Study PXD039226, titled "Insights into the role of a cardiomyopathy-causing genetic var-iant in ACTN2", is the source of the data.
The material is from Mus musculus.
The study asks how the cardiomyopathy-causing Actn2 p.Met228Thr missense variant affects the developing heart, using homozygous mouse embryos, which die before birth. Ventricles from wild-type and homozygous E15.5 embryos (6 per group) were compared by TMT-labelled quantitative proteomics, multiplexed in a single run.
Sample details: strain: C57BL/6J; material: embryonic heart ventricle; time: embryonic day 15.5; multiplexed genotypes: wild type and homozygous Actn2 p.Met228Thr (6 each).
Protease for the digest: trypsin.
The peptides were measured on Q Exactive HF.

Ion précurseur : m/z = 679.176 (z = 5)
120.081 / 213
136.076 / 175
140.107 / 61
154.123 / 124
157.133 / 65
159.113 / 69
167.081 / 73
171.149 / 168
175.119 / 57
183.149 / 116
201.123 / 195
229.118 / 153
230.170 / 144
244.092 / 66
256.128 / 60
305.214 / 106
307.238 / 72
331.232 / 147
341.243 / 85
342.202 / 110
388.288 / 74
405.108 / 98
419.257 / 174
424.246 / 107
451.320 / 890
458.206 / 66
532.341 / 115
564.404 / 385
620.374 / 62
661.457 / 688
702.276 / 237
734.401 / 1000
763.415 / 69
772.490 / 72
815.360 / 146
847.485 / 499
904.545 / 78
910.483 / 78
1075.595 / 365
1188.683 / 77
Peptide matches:
- (tmtpro)-NLSDLIDLVPSLC(cam)EDLLSSVDQPLK(tmtpro), 90%
Mods: a TMTpro tag on the N-terminus, carbamidomethylation on C13 and a TMTpro tag on K25
Monoisotopic mass: 3390.8453 Da
Share of listed intensity explained: 73%
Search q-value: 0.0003
Measured neutral mass: 3390.844 Da
Order not fixed by the main ion series: S3-D4, I6-D7, V9-V20, D21-Q22
Fragment matches: y1 +K(tmtpro) at 451.320, y2 +L at 564.404, y3 +P at 661.457, y3++ at 331.232, y5 +DQ at 904.545, b1 +(tmtpro)-N at 419.257, b2 +L at 532.341, b4 +SD at 734.401, b5 +L at 847.485, b7 +ID at 1075.595, b8 +L at 1188.683, y4-NH3 at 772.490, internal-LS at 201.123, internal-DL at 229.118, internal-DQ at 244.092, internal-DLI at 342.202, internal-C(cam)ED at 405.108, internal-PSLC(cam) at 458.206, internal-PSLC(cam)ED at 702.276, whole tag at 305.214